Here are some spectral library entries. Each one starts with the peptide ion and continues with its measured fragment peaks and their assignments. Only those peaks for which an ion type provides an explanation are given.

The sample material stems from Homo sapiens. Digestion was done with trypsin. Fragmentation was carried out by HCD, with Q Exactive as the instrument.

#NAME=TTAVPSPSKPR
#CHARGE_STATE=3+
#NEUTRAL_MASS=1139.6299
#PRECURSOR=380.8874
mass,Height [%],assignment
158.094,20,y1-NH3
175.109,13,a2
175.121,100,y1
185.094,32,b2-H2O
272.173,17,y2
292.682,37,y5++
384.725,36,y7++
487.302,18,y4
584.355,67,y5
671.386,18,y6
768.444,52,y7
END
P(correct): 0.99